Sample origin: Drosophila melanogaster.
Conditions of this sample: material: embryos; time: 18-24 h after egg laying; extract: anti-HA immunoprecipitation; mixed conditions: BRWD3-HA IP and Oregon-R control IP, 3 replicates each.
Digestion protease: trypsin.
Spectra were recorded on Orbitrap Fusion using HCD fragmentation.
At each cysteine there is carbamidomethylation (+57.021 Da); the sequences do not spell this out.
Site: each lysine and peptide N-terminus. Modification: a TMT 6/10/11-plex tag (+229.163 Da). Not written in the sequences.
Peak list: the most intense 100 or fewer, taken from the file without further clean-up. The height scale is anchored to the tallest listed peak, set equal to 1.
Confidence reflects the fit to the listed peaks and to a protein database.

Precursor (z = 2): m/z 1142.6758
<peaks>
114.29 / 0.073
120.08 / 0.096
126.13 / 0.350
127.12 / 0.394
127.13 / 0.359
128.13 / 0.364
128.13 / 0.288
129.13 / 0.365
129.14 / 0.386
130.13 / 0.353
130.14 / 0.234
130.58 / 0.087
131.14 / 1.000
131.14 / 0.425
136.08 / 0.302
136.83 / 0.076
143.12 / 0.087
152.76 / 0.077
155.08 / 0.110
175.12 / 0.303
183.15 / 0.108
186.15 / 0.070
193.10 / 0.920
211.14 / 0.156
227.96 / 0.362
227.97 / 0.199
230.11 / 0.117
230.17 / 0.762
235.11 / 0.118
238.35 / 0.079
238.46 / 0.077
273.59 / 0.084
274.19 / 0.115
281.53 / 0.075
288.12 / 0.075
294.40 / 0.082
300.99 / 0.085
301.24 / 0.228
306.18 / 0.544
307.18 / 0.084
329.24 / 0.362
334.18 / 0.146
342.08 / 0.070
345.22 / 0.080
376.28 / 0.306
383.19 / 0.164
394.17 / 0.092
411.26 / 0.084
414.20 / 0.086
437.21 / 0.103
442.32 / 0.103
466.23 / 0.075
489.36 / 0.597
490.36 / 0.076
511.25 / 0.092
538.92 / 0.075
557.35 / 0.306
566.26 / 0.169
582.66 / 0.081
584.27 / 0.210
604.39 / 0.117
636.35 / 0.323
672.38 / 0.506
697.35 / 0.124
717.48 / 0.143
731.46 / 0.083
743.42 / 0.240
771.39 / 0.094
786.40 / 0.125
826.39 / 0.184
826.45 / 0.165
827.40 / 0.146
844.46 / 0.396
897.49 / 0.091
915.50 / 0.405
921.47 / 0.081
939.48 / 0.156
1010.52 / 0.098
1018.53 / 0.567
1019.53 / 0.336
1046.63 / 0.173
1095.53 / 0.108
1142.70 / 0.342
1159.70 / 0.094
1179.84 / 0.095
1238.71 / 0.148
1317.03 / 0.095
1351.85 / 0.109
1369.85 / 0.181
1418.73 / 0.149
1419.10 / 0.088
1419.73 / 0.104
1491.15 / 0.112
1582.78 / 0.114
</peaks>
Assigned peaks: 126.13 tag reporter, 127.12 tag reporter, 127.13 tag reporter, 128.13 tag reporter, 128.13 tag reporter, 129.13 tag reporter, 129.14 tag reporter, 130.13 tag reporter, 130.14 tag reporter, 131.14 tag reporter, 131.14 tag reporter, 230.17 whole tag, 288.12 DAT internal, 301.24 a1, 329.24 b1, 376.28 y1, 442.32 b2, 489.36 y2, 490.36 y2 iso1, 557.35 b3, 604.39 y3, 672.38 b4, 717.48 y4, 743.42 b5, 826.45 b6-H2O, 844.46 b6, 897.49 b7-H2O, 915.50 b7, 1046.63 y7, 1159.70 y8, 1238.71 b10, 1351.85 y10-H2O, 1369.85 y10
Leading candidate: VLDDATAPLISLELDLK (99%)
Mods: only the fixed ones
Monoisotopic mass: 2283.3343 Da
Error: +1.2 ppm
Share of listed intensity explained: 51%
Backbone bonds with an ion: 13 of 16
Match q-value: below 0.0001
Protein match: LD30416p (l(2)05287, Q95RG7)
Residues: 54-70
Taxon: Drosophila melanogaster
Measured neutral mass: 2283.337 Da